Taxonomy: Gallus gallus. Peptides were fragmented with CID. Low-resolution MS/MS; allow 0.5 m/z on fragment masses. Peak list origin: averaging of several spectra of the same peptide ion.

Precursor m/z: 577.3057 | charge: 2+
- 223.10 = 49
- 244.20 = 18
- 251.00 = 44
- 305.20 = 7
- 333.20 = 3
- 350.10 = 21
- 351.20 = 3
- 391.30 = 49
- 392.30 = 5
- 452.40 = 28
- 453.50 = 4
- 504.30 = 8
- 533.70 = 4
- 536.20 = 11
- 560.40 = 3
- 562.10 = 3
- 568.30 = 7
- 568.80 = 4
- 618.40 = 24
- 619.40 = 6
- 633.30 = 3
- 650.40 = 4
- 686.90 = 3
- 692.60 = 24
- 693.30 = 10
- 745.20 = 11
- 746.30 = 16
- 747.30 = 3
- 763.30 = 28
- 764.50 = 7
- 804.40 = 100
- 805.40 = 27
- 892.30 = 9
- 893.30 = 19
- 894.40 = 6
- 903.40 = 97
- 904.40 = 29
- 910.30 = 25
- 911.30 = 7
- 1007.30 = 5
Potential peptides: {"SYVWNIFPK": "99%"}
PTMs: none
Chemical formula: C58H80N12O13
Matched intensity: 91%
Backbone bonds with an ion: 8 of 8
Species: Gallus gallus
Stretches of unproven order: none
Matched peaks: 223.10 -> a2 | 244.20 -> y2 | 251.00 -> b2 | 350.10 -> b3 | 351.20 -> b3 M+1 | 391.30 -> y3 | 392.30 -> y3 M+1 | 452.40 -> y7(2+) | 504.30 -> y4 | 533.70 -> y8(2+) | 536.20 -> b4 | 568.30 -> parent-H2O(2+) | 618.40 -> y5 | 619.40 -> y5 M+1 | 633.30 -> b5-NH3 | 650.40 -> b5 | 745.20 -> b6-H2O | 746.30 -> b6-NH3 | 747.30 -> b6-NH3 M+1 | 763.30 -> b6 | 804.40 -> y6 | 805.40 -> y6 M+1 | 892.30 -> b7-H2O | 893.30 -> b7-NH3 | 894.40 -> b7-NH3 M+1 | 903.40 -> y7 | 904.40 -> y7 M+1 | 910.30 -> b7 | 911.30 -> b7 M+1 | 1007.30 -> b8